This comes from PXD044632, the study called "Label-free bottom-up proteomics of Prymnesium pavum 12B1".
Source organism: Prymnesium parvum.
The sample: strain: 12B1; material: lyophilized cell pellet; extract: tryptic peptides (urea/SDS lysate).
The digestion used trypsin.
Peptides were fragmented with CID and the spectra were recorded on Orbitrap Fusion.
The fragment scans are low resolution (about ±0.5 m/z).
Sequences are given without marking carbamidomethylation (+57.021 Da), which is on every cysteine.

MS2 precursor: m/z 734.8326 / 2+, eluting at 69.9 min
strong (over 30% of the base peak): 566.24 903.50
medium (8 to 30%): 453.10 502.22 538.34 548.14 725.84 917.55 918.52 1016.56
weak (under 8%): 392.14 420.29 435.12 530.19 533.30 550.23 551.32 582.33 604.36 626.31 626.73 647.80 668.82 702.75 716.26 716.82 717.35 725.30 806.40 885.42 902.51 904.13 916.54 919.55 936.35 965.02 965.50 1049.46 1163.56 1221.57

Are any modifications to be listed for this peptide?
Affirmative: oxidation on M4.

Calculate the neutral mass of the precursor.
Subtract 1.00728 from the m/z and multiply the result by 2: 1467.651 Da.

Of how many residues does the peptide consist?
14 residues long.

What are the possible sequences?
SSMM[Oxidation]IPSDALGDTK (highly likely, 95%)

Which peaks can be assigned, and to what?
y4+ = 420.29, b4-H2O+ = 435.12, b4+ = 453.10, y5+ = 533.30, a5+ = 538.34, b5-H2O+ = 548.14, b5+ = 566.24, y6+ = 604.36, y12++ = 647.80, precursor-H2O++ = 725.84, y8+ = 806.40, y9-H2O+ = 885.42, y9+ = 903.50, b9+ = 936.35, y10+ = 1016.56, b10+ = 1049.46, y11+ = 1163.56, b12+ = 1221.57